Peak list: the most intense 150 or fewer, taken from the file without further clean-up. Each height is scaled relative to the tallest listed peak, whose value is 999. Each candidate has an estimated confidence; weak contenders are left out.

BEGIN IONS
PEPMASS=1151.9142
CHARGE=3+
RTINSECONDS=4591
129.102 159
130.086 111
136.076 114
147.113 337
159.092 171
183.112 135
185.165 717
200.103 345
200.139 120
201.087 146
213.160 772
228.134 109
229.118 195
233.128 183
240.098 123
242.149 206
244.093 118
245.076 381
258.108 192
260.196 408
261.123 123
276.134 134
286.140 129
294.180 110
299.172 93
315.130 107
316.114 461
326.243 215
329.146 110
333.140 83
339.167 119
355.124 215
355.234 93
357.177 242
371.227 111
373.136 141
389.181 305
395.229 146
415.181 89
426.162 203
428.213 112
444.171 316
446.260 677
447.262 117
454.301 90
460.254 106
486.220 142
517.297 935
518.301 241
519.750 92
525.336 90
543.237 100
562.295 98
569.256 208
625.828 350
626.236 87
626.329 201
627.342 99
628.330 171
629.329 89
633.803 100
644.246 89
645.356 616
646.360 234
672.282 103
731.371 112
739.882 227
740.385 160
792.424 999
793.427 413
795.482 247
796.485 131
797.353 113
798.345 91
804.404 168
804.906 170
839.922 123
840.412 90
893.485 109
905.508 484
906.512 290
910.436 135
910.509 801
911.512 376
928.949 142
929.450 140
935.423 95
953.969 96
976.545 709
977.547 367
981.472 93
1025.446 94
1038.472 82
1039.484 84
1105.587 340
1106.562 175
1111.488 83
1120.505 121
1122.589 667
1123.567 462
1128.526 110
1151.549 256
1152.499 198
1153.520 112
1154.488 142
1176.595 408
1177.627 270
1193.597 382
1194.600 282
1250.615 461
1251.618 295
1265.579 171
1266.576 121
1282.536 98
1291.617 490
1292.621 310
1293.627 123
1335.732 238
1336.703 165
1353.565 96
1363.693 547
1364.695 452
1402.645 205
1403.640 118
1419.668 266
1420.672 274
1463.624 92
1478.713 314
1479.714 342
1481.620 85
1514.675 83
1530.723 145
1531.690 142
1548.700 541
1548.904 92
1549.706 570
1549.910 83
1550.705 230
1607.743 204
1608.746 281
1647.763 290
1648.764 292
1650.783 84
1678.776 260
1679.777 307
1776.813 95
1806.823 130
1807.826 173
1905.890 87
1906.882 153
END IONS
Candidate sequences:
1. VLLQANRDPDAGIDEAQVEQDAQ[Deamidated]ALFQAGELK | 0.65
2. VLLQANRDPDAGIDEAQVEQDAQALFQAGELK via the M+1 peak | 0.20
3. VLLQANRDPDAGIDEAQ[Deamidated]VEQDAQALFQAGELK | 0.10
4. VLLQANRDPDAGIDEAQVEQ[Deamidated]DAQALFQAGELK | 0.05
Measured neutral mass: 3452.721 Da
Peaks accounted for (first sequence): 147.113: y1, 260.196: y2, 446.260: y4, 517.297: y5, 645.356: y6, 792.424: y7, 905.508: y8, 976.545: y9, 1105.587: y10, 213.160: b2, 326.243: b3, 454.301: b4, 525.336: b5, 795.482: b7, 910.509: b8, 1122.589: b10, 625.828: b12 2+, 739.882: b14 2+, 804.404: b15 2+, 839.922: b16 2+, 129.102: y1-H2O, 130.086: y1-NH3, 371.227: y3-H2O, 627.342: y6-H2O, 628.330: y6-NH3, 893.485: b8-NH3, 1176.595: b11-NH3, 731.371: b14-NH3 2+, 185.165: a2, 200.103: internal QA, 200.139: internal QV-CO, 201.087: internal EA, 228.134: internal QV, 229.118: internal ID, 240.098: internal EQ-H2O, 242.149: internal LQ, 244.093: internal QD, 245.076: internal DE, 258.108: internal EQ, 276.134: internal FQ, 286.140: internal GID, 299.172: internal AQV, 315.130: internal QDA, 316.114: internal DEA, 329.146: internal EAQ, 339.167: internal QVE-H2O, 355.124: internal EQD-H2O, 355.234: internal LLQ, 357.177: internal QVE, 373.136: internal EQD, 415.181: internal GIDE, 428.213: internal EAQV, 444.171: internal DEAQ, 460.254: internal ALFQ, 569.256: internal PDAGID, 447.262: y4 isotope, 518.301: y5 isotope, 626.329: b12 2+ isotope, 629.329: y6-NH3 isotope, 646.360: y6 isotope, 740.385: b14 2+ isotope, 793.427: y7 isotope, 796.485: b7 isotope, 804.906: b15 2+ isotope, 906.512: y8 isotope, 911.512: b8 isotope, 977.547: y9 isotope

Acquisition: The sample was taken from Homo sapiens. Fragmented by HCD.